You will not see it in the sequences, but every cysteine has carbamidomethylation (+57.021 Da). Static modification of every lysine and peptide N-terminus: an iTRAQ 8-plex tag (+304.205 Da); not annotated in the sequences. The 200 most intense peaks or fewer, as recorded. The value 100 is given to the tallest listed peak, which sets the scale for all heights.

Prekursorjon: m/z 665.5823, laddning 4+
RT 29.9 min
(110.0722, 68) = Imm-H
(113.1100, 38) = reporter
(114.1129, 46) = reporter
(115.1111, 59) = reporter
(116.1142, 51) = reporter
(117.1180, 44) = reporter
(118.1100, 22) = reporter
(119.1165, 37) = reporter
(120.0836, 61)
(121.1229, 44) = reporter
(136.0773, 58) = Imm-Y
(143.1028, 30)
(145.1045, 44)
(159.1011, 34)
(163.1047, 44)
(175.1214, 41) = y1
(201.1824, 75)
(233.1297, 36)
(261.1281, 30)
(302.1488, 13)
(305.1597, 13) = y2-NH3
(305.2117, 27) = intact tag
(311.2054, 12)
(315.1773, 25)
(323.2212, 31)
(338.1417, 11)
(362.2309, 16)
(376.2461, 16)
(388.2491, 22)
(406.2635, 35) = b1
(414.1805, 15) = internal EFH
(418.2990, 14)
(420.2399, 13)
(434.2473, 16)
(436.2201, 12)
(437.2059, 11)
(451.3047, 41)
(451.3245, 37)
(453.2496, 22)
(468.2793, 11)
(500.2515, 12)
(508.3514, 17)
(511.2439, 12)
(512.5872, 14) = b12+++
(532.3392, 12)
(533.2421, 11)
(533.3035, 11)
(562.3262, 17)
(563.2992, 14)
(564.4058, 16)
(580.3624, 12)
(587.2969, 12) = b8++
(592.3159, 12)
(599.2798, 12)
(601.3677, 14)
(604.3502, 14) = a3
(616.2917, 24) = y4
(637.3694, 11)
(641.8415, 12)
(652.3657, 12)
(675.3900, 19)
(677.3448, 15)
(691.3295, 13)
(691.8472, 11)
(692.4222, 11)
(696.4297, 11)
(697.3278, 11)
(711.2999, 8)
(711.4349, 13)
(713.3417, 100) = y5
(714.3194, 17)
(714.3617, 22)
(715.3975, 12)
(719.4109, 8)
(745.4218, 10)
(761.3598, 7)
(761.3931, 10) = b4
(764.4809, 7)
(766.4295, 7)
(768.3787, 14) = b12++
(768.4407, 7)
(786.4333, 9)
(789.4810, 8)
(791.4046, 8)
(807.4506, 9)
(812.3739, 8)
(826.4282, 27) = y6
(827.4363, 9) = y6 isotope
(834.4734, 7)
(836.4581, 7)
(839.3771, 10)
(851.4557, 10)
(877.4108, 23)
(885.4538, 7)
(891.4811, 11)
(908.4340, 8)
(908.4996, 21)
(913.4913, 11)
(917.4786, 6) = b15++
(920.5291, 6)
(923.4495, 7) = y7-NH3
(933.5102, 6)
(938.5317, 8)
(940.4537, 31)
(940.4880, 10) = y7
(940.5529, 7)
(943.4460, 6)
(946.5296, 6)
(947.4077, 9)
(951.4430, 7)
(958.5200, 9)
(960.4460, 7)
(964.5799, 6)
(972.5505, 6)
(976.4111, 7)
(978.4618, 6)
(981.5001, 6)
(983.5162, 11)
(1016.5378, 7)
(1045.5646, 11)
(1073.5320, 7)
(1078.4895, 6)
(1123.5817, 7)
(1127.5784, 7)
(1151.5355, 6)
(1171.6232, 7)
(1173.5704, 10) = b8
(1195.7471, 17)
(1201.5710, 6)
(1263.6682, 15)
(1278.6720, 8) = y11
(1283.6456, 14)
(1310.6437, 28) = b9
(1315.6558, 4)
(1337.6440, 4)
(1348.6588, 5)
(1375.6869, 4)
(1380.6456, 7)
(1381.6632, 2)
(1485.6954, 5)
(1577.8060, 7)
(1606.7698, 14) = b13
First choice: TPEEFHAGHAPGAINIPYMFR (0.99)
Modifications: only the fixed ones | Elemental formula: C115[13C]7H179N32[15N]O32S | Theoretical neutral mass: 2658.3320 Da | Precursor mass error: -12.0 ppm | Bond coverage: 12 of 20 | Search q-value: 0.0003 | Species: Arachis hypogaea | Residues whose order the peaks leave open: P2-E4, F5-G8, P11-G12, Y18-F20

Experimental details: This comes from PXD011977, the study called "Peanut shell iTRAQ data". The specimen is from Arachis hypogaea. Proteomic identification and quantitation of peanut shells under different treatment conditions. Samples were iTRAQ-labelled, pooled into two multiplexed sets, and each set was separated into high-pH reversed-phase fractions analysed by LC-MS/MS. Sample conditions: run type: fraction series; material: shell; extract: high-pH reversed-phase peptide fraction; itraq channels: mixed treatment conditions. Proteolytic enzyme: trypsin. The measurements were made on TripleTOF 5600.